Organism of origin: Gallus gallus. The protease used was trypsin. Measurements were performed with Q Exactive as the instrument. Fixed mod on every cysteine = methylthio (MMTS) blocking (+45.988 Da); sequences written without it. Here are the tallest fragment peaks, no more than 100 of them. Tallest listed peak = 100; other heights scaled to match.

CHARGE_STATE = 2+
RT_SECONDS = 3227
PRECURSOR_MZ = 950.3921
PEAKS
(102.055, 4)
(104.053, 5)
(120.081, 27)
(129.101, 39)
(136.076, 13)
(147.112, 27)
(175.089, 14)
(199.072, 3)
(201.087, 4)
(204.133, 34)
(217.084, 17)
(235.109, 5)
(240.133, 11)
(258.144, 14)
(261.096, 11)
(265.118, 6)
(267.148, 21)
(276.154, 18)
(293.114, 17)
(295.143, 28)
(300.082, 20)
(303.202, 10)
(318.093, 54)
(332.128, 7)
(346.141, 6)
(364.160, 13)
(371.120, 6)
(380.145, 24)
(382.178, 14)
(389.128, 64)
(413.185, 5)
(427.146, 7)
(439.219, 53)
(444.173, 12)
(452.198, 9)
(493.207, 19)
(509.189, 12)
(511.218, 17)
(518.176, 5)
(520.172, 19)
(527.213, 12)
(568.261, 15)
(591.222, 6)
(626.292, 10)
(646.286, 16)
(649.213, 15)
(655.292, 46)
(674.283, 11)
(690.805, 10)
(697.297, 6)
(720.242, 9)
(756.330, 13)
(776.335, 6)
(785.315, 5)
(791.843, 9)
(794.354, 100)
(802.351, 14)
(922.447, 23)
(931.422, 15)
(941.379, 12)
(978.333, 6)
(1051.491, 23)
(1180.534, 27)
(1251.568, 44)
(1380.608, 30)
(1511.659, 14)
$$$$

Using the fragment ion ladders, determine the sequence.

The precursor at m/z 950.3921 with charge 2+ has a neutral mass of 1898.770 Da.

Here is the y series, read from the C-terminus and starting from water plus a proton (19.018):
y1 147.112: +128.094 = K
y2 204.133: +57.021 = G
y3 303.202: +99.069 = V
y4 452.198: +148.996 = C(+45.99)
y ion 697.297: +245.099 = possibly M + N
y ion 794.354: +97.057 = P
y ion 922.447: +128.093 = K
y ion 1051.491: +129.044 = E
y ion 1180.534: +129.043 = E
y ion 1251.568: +71.034 = A
y ion 1380.608: +129.040 = E
y ion 1511.659: +131.051 = M
Last y ion to whole peptide (MH+): 388.12 = a gap, left open

The b series is read from the N-terminus and starts from a proton (1.007):
b ion 318.093: +317.086 = a gap, left open
b ion 389.128: +71.035 = A
b ion 520.172: +131.044 = M
b ion 649.213: +129.041 = E
b ion 720.242: +71.029 = A
b ion 978.333: +258.091 = a gap consistent with E + E

Together the steps give <gap 317.086>AMEAEEKP<gap 245.099>CVGK, with each open stretch written as its mass.

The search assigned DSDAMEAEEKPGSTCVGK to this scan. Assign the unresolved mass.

The gap of 317.086 is DSD, calculated 317.086.
The gap of 245.099 is GST, calculated 245.101.
Whole peptide: calculated 1898.770 Da, measured 1898.770.

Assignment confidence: 99%
Peak identities: y1 = 147.112, y2 = 204.133, y3 = 303.202, y4 = 452.198, y7 = 697.297, y8 = 794.354, y9 = 922.447, y10 = 1051.491, y11 = 1180.534, y12 = 1251.568, y12++ = 626.292, y13 = 1380.608, y13++ = 690.805, y14 = 1511.659, y14++ = 756.330, y15++ = 791.843, b3 = 318.093, b4 = 389.128, b5 = 520.172, b6 = 649.213, b7 = 720.242, b9 = 978.333, b13++ = 674.283, y1-H2O = 129.101, y8-H2O = 776.335, b3-H2O = 300.082, b4-H2O = 371.120, prec-H2O++ = 941.379, int(EA) = 201.087, int(EK-H2O) = 240.133, int(EK) = 258.144, int(AME) = 332.128, int(PGSTCV) = 591.222, imm(E) = 102.055, imm(M) = 104.053